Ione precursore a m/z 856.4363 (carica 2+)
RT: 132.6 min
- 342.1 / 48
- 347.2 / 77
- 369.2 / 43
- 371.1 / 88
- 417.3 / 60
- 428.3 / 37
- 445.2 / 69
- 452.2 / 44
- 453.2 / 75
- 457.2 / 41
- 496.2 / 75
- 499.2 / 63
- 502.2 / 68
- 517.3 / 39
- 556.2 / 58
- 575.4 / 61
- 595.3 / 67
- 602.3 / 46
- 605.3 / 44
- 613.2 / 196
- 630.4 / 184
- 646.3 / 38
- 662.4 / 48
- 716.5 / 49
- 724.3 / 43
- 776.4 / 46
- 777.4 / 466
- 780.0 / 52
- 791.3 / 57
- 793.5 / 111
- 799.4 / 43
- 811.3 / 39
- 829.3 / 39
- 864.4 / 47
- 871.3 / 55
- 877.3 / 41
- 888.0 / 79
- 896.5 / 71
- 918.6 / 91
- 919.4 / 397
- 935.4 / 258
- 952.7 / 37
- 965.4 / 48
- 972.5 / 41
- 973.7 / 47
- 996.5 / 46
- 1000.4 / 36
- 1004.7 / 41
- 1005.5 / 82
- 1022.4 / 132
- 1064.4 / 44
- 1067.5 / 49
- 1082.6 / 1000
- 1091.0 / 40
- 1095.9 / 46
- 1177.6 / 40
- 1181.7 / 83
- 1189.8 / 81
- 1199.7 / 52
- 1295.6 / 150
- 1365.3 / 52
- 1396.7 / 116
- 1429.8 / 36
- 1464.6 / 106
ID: AMITNVYAASDDIVTK [0.99]
Molecular formula: C74H122N18O26S | Monoisotopic mass: 1710.8498 Da | Error: +4.8 ppm | Share of listed intensity explained: 63% | Bonds covered: 11 of 15
Fragment ions:
- 342.1 / 48 (n/a)
- 347.2 / 77 (y(3)+)
- 369.2 / 43 (n/a)
- 371.1 / 88 (n/a)
- 417.3 / 60 (b(4)+)
- 428.3 / 37 (n/a)
- 445.2 / 69 (n/a)
- 452.2 / 44 (n/a)
- 453.2 / 75 (n/a)
- 457.2 / 41 (n/a)
- 496.2 / 75 (n/a)
- 499.2 / 63 (n/a)
- 502.2 / 68 (n/a)
- 517.3 / 39 (n/a)
- 556.2 / 58 (n/a)
- 575.4 / 61 (y(5)+)
- 595.3 / 67 (n/a)
- 602.3 / 46 (a(6)+)
- 605.3 / 44 (n/a)
- 613.2 / 196 (b(6)-NH3+)
- 630.4 / 184 (b(6)+)
- 646.3 / 38 (n/a)
- 662.4 / 48 (n/a)
- 716.5 / 49 (n/a)
- 724.3 / 43 (n/a)
- 776.4 / 46 (b(7)-NH3+)
- 777.4 / 466 (y(7)+)
- 780.0 / 52 (n/a)
- 791.3 / 57 (n/a)
- 793.5 / 111 (b(7)+)
- 799.4 / 43 (n/a)
- 811.3 / 39 (n/a)
- 829.3 / 39 (n/a)
- 864.4 / 47 (b(8)+)
- 871.3 / 55 (n/a)
- 877.3 / 41 (n/a)
- 888.0 / 79 (n/a)
- 896.5 / 71 (n/a)
- 918.6 / 91 (b(9)-NH3+)
- 919.4 / 397 (y(9)+)
- 935.4 / 258 (b(9)+)
- 952.7 / 37 (n/a)
- 965.4 / 48 (n/a)
- 972.5 / 41 (n/a)
- 973.7 / 47 (n/a)
- 996.5 / 46 (n/a)
- 1000.4 / 36 (n/a)
- 1004.7 / 41 (n/a)
- 1005.5 / 82 (b(10)-NH3+)
- 1022.4 / 132 (b(10)+)
- 1064.4 / 44 (y(10)-H2O+)
- 1067.5 / 49 (n/a)
- 1082.6 / 1000 (y(10)+)
- 1091.0 / 40 (n/a)
- 1095.9 / 46 (n/a)
- 1177.6 / 40 (n/a)
- 1181.7 / 83 (y(11)+)
- 1189.8 / 81 (n/a)
- 1199.7 / 52 (n/a)
- 1295.6 / 150 (y(12)+)
- 1365.3 / 52 (n/a)
- 1396.7 / 116 (y(13)+)
- 1429.8 / 36 (n/a)
- 1464.6 / 106 (b(14)+)

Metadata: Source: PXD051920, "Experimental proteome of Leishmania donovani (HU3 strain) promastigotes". The specimen is from Leishmania donovani. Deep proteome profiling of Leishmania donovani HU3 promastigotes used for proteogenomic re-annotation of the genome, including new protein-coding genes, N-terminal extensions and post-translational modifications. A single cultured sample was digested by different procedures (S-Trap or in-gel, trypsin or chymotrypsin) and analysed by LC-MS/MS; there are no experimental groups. Sample conditions: strain: HU3; material: promastigote cells; time: mid-logarithmic growth phase; medium: RPMI with 10% fetal bovine serum and hemin. Peptides were generated by digestion with trypsin. Recorded on LTQ Orbitrap Velos. Expect fragment mass errors of up to 0.5 m/z.